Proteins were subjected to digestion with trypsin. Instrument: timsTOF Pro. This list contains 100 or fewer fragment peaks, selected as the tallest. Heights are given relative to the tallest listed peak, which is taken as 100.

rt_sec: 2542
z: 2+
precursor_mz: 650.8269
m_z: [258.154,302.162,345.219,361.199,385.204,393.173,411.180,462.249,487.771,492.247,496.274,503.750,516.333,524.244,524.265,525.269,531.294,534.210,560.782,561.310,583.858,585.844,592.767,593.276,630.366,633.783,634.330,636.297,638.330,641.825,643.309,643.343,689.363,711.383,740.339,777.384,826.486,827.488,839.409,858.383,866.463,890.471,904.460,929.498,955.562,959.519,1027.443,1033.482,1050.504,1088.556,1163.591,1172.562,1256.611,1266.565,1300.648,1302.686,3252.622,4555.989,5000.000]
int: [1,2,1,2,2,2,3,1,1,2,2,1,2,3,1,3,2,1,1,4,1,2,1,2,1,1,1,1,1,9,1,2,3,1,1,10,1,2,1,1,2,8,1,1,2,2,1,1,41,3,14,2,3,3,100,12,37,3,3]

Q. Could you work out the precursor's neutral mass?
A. Neutral mass = 2 × (m/z − 1.00728) = 1299.639 Da.

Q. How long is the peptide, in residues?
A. Length: 10 residues.

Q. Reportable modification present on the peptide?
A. Yep: carbamidomethylation on C3.

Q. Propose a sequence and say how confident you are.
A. HLC[Carbamidomethyl]ISEVTWR
Est. probability: 99%

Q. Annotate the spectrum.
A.
p: 1300.648
y8: 1050.504
y9: 1163.591
y6: 777.384
p-H2O 2+: 641.825
y7: 890.471
y4: 561.310
b3: 411.180
b3-H2O: 393.173
y2: 361.199
b4: 524.265
b7: 839.409
y8-NH3: 1033.482
b6: 740.339
y3: 462.249

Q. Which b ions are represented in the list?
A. b3, b4, b6 and b7.

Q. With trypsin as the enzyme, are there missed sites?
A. Zero.